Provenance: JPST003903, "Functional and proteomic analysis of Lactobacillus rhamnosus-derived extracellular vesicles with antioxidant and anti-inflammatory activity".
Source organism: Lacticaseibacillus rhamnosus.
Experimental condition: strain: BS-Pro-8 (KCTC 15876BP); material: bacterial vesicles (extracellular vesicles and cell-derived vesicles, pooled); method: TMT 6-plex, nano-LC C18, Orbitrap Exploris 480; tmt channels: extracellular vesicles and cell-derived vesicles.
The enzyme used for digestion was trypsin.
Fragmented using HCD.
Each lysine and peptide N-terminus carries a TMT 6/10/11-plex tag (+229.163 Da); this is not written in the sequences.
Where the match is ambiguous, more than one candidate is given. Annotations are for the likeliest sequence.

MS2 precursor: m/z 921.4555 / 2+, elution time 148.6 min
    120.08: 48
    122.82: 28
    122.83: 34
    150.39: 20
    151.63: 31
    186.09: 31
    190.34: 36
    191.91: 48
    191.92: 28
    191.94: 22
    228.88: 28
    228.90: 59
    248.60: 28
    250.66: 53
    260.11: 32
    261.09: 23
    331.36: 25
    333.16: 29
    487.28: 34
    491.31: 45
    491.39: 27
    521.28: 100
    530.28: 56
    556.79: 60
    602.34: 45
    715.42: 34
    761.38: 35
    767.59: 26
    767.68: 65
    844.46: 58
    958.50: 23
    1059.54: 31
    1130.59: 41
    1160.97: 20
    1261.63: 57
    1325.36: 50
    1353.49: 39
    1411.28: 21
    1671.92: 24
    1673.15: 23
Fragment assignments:
* 120.08 = immonium F
* 260.11 = y2-H2O
* 261.09 = y2-NH3
* 333.16 = internal FGQ
* 602.34 = b4
* 715.42 = b5
* 844.46 = b6
* 958.50 = b7
* 1059.54 = b8
* 1130.59 = b9
* 1261.63 = b10
Assignment: ESGVLENTAMVFGQM (confidence 99%)
PTMs: only the fixed ones; Molecular formula: C76[13C]4H129N18[15N]O26S2; Calculated monoisotopic mass: 1840.8902 Da; Matched intensity: 28%; Bonds covered: 7 of 14; Peptide ends: one end was not made by the enzyme